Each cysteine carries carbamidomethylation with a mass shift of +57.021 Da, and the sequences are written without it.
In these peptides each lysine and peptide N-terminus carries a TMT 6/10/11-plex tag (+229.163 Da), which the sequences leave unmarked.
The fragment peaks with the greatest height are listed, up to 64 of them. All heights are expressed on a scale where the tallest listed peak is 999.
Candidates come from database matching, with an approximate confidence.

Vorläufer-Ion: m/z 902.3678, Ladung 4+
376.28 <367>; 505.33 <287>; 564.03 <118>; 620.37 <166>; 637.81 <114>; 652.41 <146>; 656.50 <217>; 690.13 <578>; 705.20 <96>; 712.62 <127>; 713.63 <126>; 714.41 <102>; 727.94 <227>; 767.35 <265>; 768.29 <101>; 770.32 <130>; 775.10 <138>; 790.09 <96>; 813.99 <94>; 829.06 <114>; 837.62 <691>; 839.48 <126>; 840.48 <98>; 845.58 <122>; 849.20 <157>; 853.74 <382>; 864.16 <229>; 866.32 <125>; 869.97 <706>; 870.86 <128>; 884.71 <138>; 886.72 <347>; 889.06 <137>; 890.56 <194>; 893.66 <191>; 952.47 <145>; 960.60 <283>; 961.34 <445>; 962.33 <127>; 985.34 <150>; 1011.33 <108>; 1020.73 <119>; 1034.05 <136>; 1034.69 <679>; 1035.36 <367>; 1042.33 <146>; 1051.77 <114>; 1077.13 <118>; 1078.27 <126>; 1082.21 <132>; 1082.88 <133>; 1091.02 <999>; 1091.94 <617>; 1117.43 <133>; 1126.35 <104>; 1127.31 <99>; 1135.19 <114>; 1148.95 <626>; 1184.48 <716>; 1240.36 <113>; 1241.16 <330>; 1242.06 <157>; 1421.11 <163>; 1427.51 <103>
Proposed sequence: SQLDDHPES(ph)DDEENFIDANDDEDM(ox)EK 0.60; or S(ph)QLDDHPESDDEENFIDANDDEDM(ox)EK 0.40
The site of the modification is ambiguous.
Protein: CCAAT/enhancer-binding protein zeta (CEBPZ, Q03701); Protein positions: 621-646
Ion assignments (best match):
376.28 <367> = y1; 505.33 <287> = y2; 564.03 <118> = y7^2; 620.37 <166> = n/a; 637.81 <114> = n/a; 652.41 <146> = y3; 656.50 <217> = y9^2 or b4-NH3; 690.13 <578> = n/a; 705.20 <96> = n/a; 712.62 <127> = n/a; 713.63 <126> = n/a; 714.41 <102> = n/a; 727.94 <227> = n/a; 767.35 <265> = y4; 768.29 <101> = y4 isotope; 770.32 <130> = b5-H2O or y11^2; 775.10 <138> = b11^2; 790.09 <96> = n/a; 813.99 <94> = n/a; 829.06 <114> = n/a; 837.62 <691> = n/a; 839.48 <126> = b12^2; 840.48 <98> = n/a; 845.58 <122> = n/a; 849.20 <157> = n/a; 853.74 <382> = n/a; 864.16 <229> = n/a; 866.32 <125> = n/a; 869.97 <706> = n/a; 870.86 <128> = n/a; 884.71 <138> = n/a; 886.72 <347> = n/a; 889.06 <137> = n/a; 890.56 <194> = n/a; 893.66 <191> = n/a; 952.47 <145> = n/a; 960.60 <283> = n/a; 961.34 <445> = b14^2; 962.33 <127> = n/a; 985.34 <150> = b15-H3PO4^2; 1011.33 <108> = y6; 1020.73 <119> = n/a; 1034.05 <136> = n/a; 1034.69 <679> = b15^2; 1035.36 <367> = n/a; 1042.33 <146> = n/a; 1051.77 <114> = n/a; 1077.13 <118> = n/a; 1078.27 <126> = n/a; 1082.21 <132> = n/a; 1082.88 <133> = n/a; 1091.02 <999> = b16^2; 1091.94 <617> = n/a; 1117.43 <133> = n/a; 1126.35 <104> = y7; 1127.31 <99> = n/a; 1135.19 <114> = b18-H3PO4^2; 1148.95 <626> = b17^2; 1184.48 <716> = b18^2; 1240.36 <113> = y8; 1241.16 <330> = b19^2; 1242.06 <157> = n/a; 1421.11 <163> = n/a; 1427.51 <103> = n/a

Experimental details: The sample derives from Homo sapiens. Conditions of this sample: strain: HEK293T; material: cells; extract: phosphopeptide enrichment (Fe-NTA); fraction: 3. For digestion, trypsin was used. Fragmentation was carried out by CID, with Orbitrap Fusion Lumos as the instrument. MS2 resolution: low (0.5 m/z tolerance).